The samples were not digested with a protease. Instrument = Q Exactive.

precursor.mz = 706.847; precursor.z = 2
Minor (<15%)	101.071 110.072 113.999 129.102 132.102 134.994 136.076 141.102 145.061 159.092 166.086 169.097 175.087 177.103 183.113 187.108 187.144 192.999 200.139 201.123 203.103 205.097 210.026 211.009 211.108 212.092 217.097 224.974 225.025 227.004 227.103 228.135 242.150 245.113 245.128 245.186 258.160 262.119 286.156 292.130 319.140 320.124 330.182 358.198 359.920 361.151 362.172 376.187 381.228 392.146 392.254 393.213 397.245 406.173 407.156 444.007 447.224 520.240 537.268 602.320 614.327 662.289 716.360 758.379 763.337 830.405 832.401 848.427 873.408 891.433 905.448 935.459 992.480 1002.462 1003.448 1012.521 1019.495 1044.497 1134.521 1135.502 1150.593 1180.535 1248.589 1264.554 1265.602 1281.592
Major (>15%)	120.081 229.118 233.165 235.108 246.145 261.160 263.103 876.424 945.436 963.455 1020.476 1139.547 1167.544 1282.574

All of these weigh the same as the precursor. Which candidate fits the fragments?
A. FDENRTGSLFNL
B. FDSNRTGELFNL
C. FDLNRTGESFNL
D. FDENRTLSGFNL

D, peptide FDENRTLSGFNL.

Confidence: 0.99
Identified fragments: 120.081 (Imm-F), 132.102 (y1), 145.061 (internal SG), 177.103 (internal GF-CO), 183.113 (internal LS-H2O), 201.123 (internal LS), 205.097 (internal GF), 228.135 (y2-H2O), 229.118 (y2-NH3), 235.108 (a2), 246.145 (y2), 262.119 (internal FN), 263.103 (b2), 292.130 (internal SGF), 319.140 (internal GFN), 376.187 (y3-NH3), 392.146 (b3), 393.213 (y3), 406.173 (internal SGFN), 520.240 (y5-NH3), 537.268 (y5), 662.289 (b5), 763.337 (b6), 848.427 (a7), 876.424 (b7), 935.459 (a8), 945.436 (b8-H2O), 963.455 (b8), 992.480 (a9), 1002.462 (b9-H2O), 1003.448 (b9-NH3), 1020.476 (b9), 1139.547 (a10), 1150.593 (y10), 1167.544 (b10), 1248.589 (y11-NH3), 1264.554 (b11-NH3), 1281.592 (b11)